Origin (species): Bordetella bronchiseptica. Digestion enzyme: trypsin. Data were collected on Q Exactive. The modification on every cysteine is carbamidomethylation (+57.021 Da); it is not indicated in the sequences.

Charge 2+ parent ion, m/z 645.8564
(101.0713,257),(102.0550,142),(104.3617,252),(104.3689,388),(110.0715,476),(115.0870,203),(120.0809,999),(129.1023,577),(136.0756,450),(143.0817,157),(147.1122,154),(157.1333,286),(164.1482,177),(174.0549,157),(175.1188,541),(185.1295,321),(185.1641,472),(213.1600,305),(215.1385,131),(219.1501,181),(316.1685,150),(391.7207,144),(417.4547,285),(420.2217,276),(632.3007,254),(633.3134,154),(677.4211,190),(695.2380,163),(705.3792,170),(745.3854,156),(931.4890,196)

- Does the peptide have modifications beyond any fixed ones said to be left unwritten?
  None to report.

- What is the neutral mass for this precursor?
  Taking the proton mass 1.00728 off the m/z and then multiplying by 2 gives 1289.698 Da.

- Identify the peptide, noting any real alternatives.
  IVFSVIPDSASR
Probability correct: 0.99

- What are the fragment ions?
  y1 +R 175.1188
y4 +SAS 420.2217
y6 +PD 632.3007
y7 +I 745.3854
y9 +SV 931.4890
b2 +IV 213.1600
a2 185.1641
immonium F 120.0809

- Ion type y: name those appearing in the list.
  y1, y4, y6, y7 and y9.

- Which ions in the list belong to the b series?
  b2.